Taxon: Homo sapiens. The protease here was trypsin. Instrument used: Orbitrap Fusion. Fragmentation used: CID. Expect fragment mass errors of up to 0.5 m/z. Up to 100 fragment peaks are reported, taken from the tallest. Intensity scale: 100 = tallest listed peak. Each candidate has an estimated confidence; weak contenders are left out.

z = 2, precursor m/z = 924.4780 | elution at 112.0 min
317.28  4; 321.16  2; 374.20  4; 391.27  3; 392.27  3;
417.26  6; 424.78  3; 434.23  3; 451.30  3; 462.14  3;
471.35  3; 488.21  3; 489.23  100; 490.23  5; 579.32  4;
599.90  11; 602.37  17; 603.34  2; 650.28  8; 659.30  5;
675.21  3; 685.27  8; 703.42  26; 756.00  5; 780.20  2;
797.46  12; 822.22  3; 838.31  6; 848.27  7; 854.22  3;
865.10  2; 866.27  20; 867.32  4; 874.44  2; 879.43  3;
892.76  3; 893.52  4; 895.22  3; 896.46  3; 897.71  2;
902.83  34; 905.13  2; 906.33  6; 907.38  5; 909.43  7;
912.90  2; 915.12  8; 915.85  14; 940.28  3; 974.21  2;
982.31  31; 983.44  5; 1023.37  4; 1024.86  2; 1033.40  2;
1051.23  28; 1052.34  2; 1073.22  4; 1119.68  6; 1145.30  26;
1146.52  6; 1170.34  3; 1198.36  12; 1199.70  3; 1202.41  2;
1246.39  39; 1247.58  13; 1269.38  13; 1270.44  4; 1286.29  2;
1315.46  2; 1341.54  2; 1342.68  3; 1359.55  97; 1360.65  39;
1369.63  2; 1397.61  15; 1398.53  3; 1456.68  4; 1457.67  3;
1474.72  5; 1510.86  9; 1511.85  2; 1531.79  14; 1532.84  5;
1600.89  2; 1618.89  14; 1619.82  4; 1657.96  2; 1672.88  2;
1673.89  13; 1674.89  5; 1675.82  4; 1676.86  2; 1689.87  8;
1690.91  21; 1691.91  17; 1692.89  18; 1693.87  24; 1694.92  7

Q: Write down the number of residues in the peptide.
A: 14 residues in total.

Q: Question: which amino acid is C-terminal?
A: That is arginine (R).

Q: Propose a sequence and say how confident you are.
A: [+229.1629]-SGDITYGQFAQLYR (high, 99%)

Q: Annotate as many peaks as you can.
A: 489.23 b3; 1359.55 y11; 1246.39 y10; 1360.65 y11 iso1; 982.31 y8; 1051.23 b8; 703.42 b5; 1145.30 y9; 866.27 b6; 602.37 b4; 1397.61 b11; 1531.79 y13; 1673.89 b13; 1247.58 y10 iso1; 1269.38 b10; 797.46 y6; 1198.36 b9; 1510.86 b12; 685.27 b5-18; 650.28 y5; 848.27 b6-18; 838.31 a6; 983.44 y8 iso1; 490.23 b3 iso1; 1674.89 b13 iso1; 1474.72 y12; 1532.84 y13 iso1; 1023.37 a8; 579.32 y4; 374.20 b2; 1270.44 b10 iso1; 1456.68 y12-18; 867.32 b6 iso1; 1398.53 b11 iso1; 675.21 a5; 451.30 y3; 1052.34 b8 iso1; 780.20 y6-17; 1511.85 b12 iso1; 1341.54 y11-18; 603.34 b4 iso1; 1033.40 b8-18

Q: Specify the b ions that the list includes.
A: b2, b3, b4, b5, b6, b8, b9, b10, b11, b12 and b13.

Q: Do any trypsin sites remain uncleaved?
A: The peptide contains none.

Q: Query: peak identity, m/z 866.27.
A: Peak m/z 866.27 -> b6: the first 6 residues (SGDITY), charge 1+.

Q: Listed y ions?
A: y3, y4, y5, y6, y8, y9, y10, y11, y12 and y13.